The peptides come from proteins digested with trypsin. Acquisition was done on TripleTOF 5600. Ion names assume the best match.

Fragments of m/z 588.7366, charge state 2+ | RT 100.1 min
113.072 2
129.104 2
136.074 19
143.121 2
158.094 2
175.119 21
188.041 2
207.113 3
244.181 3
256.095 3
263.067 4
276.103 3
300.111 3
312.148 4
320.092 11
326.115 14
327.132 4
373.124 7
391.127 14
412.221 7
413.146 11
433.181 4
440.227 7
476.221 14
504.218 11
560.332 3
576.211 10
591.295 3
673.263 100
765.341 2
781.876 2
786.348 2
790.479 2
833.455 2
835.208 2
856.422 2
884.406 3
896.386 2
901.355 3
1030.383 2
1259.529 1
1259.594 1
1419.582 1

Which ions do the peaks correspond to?
136.074 is imm Y, 158.094 is y1-NH3, 175.119 is y1, 276.103 is b3, 320.092 is GM(ox)D internal, 326.115 is y2, 327.132 is b4-CH4SO, 373.124 is b4-H2O, 391.127 is b4, 413.146 is y3, 476.221 is a5, 504.218 is b5, 576.211 is y4, 673.263 is y5, 786.348 is y6, 901.355 is y7, 1030.383 is y8-H2O

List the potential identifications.
1. AGM(ox)DLPYSC(triox)R [0.90]